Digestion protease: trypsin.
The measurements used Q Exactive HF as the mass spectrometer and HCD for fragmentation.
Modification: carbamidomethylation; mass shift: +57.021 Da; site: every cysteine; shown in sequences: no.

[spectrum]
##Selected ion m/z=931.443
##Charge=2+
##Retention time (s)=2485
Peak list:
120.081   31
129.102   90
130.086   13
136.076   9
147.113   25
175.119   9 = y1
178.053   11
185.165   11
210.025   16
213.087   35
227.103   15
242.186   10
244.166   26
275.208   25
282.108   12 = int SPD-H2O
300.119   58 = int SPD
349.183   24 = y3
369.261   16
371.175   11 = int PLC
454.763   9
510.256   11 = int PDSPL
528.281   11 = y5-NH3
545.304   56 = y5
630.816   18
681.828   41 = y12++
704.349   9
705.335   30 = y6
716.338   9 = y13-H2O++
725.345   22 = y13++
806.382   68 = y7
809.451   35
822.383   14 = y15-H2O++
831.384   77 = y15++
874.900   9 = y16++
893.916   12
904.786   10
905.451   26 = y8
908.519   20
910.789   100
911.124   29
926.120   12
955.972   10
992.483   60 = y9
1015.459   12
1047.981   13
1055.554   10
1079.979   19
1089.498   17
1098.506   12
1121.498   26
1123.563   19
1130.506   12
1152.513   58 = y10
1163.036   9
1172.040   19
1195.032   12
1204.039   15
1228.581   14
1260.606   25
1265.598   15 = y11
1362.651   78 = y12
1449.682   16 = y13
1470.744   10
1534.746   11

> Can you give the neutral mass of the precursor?
That works out to 1860.871 Da: (m/z − 1.00728) × 2.

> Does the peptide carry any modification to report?
No, none.

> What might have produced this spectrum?
LSPDSPLCSVTCPVSSR - 99%